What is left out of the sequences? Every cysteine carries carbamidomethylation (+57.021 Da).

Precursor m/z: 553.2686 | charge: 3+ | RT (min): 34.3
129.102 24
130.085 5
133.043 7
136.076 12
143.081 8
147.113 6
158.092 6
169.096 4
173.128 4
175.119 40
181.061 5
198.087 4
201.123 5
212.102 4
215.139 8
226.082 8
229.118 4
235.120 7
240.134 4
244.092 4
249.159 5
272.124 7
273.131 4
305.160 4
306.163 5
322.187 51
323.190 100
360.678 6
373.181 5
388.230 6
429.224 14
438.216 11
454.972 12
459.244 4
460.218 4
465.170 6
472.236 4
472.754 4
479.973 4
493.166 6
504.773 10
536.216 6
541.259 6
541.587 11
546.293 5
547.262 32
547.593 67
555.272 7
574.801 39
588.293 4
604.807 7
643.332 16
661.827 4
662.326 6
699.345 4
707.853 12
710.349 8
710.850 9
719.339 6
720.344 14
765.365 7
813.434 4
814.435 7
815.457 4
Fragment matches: 547.59: precursor-NH3+++; 175.12: y1; 574.80: y9++; 547.26: precursor-H2O+++; 643.33: y10++; 429.22: y10+++; 707.85: y11++; 226.08: b2-H2O; 765.37: y12++; 158.09: y1-NH3; 493.17: b4-NH3; 546.29: y8++; 373.18: int(SRE); 588.29: y4; 244.09: b2; 472.75: y7++; 459.24: y3; 472.24: y11+++; 699.35: y11-NH3++
Leading candidate: QDEHGFISREFHR
Reliability: very strong
Other candidates: none
Elemental formula: C72H104N24O22; Calculated monoisotopic mass: 1656.7757 Da; Intensity explained: 39%; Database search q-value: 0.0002; Observed mass: 1656.784 Da

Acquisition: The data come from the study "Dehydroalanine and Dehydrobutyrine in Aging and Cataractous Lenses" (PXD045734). Organism: Homo sapiens. Sample details: material: lens fiber cells; extract: urea-insoluble fraction; lens region: cortex. The protease here was trypsin. Acquisition: HCD on Q Exactive.